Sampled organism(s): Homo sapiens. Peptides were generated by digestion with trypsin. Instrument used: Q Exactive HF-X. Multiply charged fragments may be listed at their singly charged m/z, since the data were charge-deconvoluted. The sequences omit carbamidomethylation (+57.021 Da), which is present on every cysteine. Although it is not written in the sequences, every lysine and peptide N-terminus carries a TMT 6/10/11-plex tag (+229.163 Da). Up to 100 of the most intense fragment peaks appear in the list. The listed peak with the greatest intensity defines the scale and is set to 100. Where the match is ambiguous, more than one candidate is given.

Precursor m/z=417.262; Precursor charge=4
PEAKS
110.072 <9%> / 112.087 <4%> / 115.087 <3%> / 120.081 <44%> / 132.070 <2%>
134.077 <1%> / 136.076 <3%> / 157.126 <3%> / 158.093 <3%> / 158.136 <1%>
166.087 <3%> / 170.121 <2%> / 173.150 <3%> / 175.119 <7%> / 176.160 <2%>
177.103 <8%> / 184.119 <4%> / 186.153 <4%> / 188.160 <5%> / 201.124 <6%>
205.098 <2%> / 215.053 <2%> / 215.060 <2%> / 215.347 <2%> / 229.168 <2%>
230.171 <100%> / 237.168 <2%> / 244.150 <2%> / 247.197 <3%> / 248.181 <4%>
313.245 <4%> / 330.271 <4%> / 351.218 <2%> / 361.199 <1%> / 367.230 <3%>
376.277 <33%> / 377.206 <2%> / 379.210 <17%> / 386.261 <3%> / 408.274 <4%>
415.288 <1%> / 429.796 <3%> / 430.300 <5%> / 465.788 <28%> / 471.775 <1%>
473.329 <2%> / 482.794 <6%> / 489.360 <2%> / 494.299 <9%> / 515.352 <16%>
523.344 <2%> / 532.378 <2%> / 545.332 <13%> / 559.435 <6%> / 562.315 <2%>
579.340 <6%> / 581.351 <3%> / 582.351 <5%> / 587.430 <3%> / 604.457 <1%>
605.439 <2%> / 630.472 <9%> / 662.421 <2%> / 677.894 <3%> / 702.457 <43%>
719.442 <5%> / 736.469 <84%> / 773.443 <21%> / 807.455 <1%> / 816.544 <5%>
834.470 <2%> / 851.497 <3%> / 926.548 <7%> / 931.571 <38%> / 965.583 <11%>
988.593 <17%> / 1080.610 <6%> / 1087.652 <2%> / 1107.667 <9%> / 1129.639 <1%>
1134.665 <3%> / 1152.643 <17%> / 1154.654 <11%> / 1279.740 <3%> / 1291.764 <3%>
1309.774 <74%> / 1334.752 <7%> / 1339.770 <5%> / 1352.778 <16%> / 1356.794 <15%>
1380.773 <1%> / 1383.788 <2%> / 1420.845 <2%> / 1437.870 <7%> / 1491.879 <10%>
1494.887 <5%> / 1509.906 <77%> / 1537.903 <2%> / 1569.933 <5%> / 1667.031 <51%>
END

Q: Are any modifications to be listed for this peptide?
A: No modifications to list.

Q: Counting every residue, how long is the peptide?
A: Residues: 8.

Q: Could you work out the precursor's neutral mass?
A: The m/z less the proton mass (1.00728), all multiplied by 4, is 1665.019 Da.

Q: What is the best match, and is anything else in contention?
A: KDLDGFRK (0.99)

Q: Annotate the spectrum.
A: y1 +K at 376.277; y2 +R at 532.378; y4 +GF at 736.469; y5 +D at 851.497; y6++ +L at 482.794; b1 +K at 587.430; b2 +D at 702.457; b3++ +L at 408.274; b4++ +D at 465.788; b5++ +G at 494.299; b6 +F at 1134.665; y2-NH3 at 515.352; y3-NH3 at 662.421; y4-NH3 at 719.442; y5-NH3 at 834.470; a1 at 559.435; internal GFR at 361.199; immonium R-NH3 at 112.087; immonium F at 120.081; cleaved tag at 230.171

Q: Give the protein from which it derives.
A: UTP--glucose-1-phosphate uridylyltransferase (UGP2, Q16851), residues 53 to 60.

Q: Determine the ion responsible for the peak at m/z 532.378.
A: For m/z 532.378, the assignment is y2: the last 2 residues (RK), charge 1+.

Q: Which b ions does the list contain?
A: b1, b2, b3, b4, b5 and b6.

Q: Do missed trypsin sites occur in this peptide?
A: 2 found, after K1 and R7.